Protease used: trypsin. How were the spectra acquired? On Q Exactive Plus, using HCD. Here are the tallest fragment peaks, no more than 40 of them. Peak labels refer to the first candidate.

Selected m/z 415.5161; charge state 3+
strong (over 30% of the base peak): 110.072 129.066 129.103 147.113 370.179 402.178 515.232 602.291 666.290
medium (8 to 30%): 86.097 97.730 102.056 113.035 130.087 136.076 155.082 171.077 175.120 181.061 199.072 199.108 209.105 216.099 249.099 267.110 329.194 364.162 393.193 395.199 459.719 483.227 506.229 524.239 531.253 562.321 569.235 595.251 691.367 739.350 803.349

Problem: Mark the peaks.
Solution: 175.120 is y1 +R | 393.193 is y3 +AM(ox) | 595.251 is y5 +SD | 666.290 is y6 +A | 803.349 is y7 +H | 402.178 is y7^2 | 515.232 is y9^2 +PE | 216.099 is b2 +TN | 329.194 is y3-64 | 531.253 is y5-64 | 602.291 is y6-64 | 739.350 is y7-64 | 370.179 is y7-64^2 | 483.227 is y9-64^2 | 199.072 is b2-17 | 364.162 is int. PEH | 102.056 is Imm-E | 110.072 is Imm-H

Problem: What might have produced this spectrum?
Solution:
1. TNPEHASDAM(ox)R [99%]

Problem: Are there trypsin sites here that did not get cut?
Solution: No missed sites.

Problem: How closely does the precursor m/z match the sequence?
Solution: The calculated m/z is 415.5157, so the error is +1.1 ppm.

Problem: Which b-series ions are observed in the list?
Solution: b2.